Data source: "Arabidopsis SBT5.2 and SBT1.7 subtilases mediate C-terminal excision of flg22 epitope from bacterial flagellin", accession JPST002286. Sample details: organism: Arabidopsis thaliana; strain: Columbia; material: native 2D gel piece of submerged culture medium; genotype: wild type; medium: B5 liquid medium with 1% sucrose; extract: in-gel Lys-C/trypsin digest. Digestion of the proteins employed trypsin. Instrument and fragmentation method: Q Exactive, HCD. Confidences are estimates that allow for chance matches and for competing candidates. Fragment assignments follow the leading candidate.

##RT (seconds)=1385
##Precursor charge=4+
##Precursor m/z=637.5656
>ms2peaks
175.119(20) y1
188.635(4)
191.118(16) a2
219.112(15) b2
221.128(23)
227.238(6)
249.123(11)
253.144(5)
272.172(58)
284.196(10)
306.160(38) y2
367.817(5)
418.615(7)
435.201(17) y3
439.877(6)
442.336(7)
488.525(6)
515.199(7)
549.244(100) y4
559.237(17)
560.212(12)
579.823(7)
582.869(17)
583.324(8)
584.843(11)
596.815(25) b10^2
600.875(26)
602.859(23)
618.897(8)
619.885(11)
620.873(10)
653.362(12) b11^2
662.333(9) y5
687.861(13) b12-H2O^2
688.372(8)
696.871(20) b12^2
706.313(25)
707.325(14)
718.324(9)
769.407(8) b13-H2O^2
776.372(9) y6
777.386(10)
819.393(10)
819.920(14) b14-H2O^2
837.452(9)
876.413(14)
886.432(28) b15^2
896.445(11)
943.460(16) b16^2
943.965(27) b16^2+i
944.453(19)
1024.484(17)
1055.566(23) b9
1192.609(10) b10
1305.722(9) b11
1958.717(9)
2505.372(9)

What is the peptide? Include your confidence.
FAVNRPEQIHLSYTDNINEMR
Confidence: 99%
Other possibilities: nothing close